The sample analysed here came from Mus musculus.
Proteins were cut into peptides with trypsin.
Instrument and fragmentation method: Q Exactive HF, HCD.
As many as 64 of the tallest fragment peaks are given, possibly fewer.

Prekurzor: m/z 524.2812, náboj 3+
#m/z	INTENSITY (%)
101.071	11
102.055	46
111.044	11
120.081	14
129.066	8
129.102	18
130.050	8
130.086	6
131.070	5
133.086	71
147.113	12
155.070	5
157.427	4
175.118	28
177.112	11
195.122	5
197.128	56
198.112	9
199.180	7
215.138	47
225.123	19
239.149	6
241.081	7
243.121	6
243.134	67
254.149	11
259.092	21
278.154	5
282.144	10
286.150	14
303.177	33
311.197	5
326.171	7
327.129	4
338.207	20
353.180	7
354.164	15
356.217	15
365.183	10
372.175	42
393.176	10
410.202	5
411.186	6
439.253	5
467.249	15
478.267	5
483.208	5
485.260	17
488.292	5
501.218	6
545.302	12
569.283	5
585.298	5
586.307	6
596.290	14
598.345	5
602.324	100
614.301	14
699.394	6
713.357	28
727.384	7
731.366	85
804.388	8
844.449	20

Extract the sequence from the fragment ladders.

The precursor at m/z 524.2812 with charge 3+ has a neutral mass of 1569.822 Da.

y series | from C-terminus | start H2O + H+ (19.018):
y1 175.118: +156.100 = R
y2 303.177: +128.059 = Q
y? 545.302: +242.125 = possibly E + L/I, or K + N
y? 602.324: +57.022 = G
y? 731.366: +129.042 = E
y? 844.449: +113.083 = L/I
From the last y ion to the intact peptide (MH+): 726.38 = an open gap

Reading from the N-terminal end, the b series starts at a proton (1.007):
b2 243.134: +242.127 = possibly E + L/I, or K + N
b3 356.217: +113.083 = L/I
b4 485.260: +129.043 = E
b5 614.301: +129.041 = E
b6 727.384: +113.083 = L/I

That gives [242.127]LEELLEG[242.125]QR; these steps do not settle the rest. I and L are not distinguished.

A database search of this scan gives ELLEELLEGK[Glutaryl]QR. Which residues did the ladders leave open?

242.127 = EL (calculated 242.127)
242.125 = K[Glutaryl] (calculated 242.127)
The whole peptide comes to 1569.825 Da, against 1569.822 measured.

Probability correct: 0.90
Fragment assignments:
602.324	y4
731.366	y5
243.134	b2
215.138	a2
102.055	a1
372.175	int(LEE)
303.177	y2
175.118	y1
713.357	y5-18
259.092	int(EE)
338.207	b3-18
844.449	y6
225.123	b2-18
485.260	b4
356.217	b3
354.164	int(LEE-18)
467.249	b4-18
596.290	b5-18
614.301	b5
286.150	y2-17
545.302	y3
101.071	Imm-Q
727.384	b6
241.081	int(EE-18)
699.394	a6
586.307	a5
585.298	y4-17